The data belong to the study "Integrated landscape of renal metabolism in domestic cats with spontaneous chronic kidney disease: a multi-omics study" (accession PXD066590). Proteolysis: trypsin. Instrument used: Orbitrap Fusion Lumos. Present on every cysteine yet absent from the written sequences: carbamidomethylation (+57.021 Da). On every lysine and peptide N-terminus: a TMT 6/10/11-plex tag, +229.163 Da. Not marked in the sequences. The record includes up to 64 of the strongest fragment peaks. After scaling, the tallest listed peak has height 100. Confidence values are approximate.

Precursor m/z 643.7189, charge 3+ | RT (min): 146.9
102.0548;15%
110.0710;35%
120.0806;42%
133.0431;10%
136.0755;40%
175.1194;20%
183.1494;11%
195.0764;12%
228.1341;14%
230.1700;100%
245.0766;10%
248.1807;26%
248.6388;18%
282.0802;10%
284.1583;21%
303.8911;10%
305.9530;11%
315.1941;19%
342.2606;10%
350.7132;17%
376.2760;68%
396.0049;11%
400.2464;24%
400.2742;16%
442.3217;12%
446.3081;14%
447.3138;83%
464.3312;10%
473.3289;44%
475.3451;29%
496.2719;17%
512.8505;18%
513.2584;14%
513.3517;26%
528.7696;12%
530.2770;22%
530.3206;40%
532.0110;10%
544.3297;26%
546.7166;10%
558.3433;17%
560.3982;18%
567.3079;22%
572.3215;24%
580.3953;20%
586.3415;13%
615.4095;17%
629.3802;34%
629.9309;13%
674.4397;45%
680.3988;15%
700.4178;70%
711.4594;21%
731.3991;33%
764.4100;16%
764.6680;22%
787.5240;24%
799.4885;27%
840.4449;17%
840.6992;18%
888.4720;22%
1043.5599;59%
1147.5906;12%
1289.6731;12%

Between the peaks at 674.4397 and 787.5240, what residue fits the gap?
Here the gap is 113.0843, a match for leucine or isoleucine (L/I) with its residue mass of 113.0841.

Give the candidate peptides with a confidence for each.
  VATQAVEDVLNIAK 0.99

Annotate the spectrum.
102.0548 imm E, 230.1700 tag ion, 376.2760 y1, 400.2742 b2, 447.3138 y2, 473.3289 a3, 560.3982 y3, 629.3802 b4, 674.4397 y4, 700.4178 b5, 787.5240 y5, 799.4885 b6, 1043.5599 b8

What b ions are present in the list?
b2, b4, b5, b6 and b8.